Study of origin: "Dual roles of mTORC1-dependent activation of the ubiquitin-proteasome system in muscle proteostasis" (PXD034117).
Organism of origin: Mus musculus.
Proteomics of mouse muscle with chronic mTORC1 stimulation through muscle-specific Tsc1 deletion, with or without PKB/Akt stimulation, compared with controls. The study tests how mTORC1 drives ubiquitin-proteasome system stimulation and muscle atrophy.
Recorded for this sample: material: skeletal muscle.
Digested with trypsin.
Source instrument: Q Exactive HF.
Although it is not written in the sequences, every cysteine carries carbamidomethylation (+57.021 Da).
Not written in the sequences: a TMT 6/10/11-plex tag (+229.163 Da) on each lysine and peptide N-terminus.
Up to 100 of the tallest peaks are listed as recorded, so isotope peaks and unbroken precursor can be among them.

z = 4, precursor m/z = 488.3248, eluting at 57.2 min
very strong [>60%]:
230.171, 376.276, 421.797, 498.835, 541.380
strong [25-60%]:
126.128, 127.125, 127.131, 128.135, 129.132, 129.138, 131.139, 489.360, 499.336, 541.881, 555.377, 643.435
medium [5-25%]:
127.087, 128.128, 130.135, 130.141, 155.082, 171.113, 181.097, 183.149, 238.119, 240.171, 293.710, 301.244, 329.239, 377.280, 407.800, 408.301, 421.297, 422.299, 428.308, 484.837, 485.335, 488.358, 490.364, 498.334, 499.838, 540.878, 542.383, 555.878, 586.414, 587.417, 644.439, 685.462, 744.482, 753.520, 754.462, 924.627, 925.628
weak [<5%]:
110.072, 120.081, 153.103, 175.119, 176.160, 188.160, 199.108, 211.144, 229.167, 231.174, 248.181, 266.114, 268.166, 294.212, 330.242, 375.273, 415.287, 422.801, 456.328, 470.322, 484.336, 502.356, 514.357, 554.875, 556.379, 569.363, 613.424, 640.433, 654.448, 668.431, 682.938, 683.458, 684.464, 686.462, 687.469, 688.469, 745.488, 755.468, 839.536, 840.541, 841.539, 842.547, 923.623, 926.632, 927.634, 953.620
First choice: VVGKPGIPTGPIK
Chance of being right: 99%
Mods: only the fixed ones; Calculated monoisotopic mass: 1949.2646 Da; Matched intensity: 72%; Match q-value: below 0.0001; Protein match: Titin (Ttn, A2ASS6); Residues: 21861-21873; Organism: Mus musculus
Labelled peaks: 126.128 reporter ion; 127.087 internal-PG-CO; 127.125 reporter ion; 127.131 reporter ion; 128.128 reporter ion; 128.135 reporter ion; 129.132 reporter ion; 129.138 reporter ion; 130.135 reporter ion; 130.141 reporter ion; 131.139 reporter ion; 155.082 internal-PG; 171.113 internal-GI; 181.097 internal-PT-H2O; 183.149 internal-IP-CO; 199.108 internal-PT; 211.144 internal-IP; 230.171 cleaved tag; 231.174 cleaved tag+i; 268.166 internal-PGI; 293.710 y3²⁺; 294.212 y3²⁺+i; 301.244 a1; 329.239 b1; 330.242 b1+i; 376.276 y1; 377.280 y1+i; 415.287 internal-GK; 421.797 b4²⁺; 422.299 b4²⁺+i; 422.801 b4²⁺+2i; 428.308 b2; 470.322 b5²⁺; 498.835 b6²⁺; 499.336 b6²⁺+i; 499.838 b6²⁺+2i; 514.357 internal-VGK; 555.377 b7²⁺; 555.878 b7²⁺+i; 556.379 b7²⁺+2i; 569.363 internal-GKPG; 586.414 y3; 587.417 y3+i; 643.435 y4; 644.439 y4+i; 682.938 b10²⁺; 744.482 y5; 745.488 y5+i; 841.539 y6; 842.547 y6+i